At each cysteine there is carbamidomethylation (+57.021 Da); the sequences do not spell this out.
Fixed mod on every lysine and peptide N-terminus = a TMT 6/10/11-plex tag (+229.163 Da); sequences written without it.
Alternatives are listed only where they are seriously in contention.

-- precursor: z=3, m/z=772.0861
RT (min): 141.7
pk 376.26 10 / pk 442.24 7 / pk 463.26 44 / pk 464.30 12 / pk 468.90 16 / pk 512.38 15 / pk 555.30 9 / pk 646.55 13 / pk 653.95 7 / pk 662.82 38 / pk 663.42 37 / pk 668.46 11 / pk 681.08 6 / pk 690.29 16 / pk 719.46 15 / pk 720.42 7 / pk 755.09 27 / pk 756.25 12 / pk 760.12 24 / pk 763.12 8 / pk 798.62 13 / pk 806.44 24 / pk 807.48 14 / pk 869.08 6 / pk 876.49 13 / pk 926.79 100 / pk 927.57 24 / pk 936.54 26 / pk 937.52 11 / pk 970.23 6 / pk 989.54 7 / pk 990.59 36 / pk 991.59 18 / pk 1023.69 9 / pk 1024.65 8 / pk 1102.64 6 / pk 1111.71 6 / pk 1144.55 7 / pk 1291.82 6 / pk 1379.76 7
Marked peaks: 376.26 is y1 +K, 463.26 is y2 +S, 936.54 is y6, 468.90 is y6++, 1023.69 is y7 +S, 512.38 is y7++, 662.82 is y10++ +PGF, 755.09 is y12++ +PS, 798.62 is y13++ +S, 719.46 is b5, 806.44 is b6 +S, 990.59 is b8 +PS, 1144.55 is b10 +PG, 1291.82 is b11 +F, 646.55 is b11++, 690.29 is b12++ +S, 926.79 is b16++, 970.23 is b17++ +S, 653.95 is y10-H2O++, 555.30 is b4-NH3, 681.08 is b12-H2O++, 464.30 is y2 isotope, 720.42 is b5 isotope, 807.48 is b6 isotope, 937.52 is y6 isotope, 991.59 is b8 isotope
Call: SIAAFSPSPGFSPYNVSK
Reliability: very likely
Theoretical neutral mass: 2313.2411 Da | Error: -2.0 ppm | Matched intensity: 74% | Cleavages seen: 8 of 17 | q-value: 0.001 | Precursor neutral mass: 2313.236 Da

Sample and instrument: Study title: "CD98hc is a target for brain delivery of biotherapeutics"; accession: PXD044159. Sample source (organism): Homo sapiens. Digestion enzyme: trypsin. The spectra come from Orbitrap Fusion, and fragmentation was by CID. Fragment tolerance: 0.5 m/z.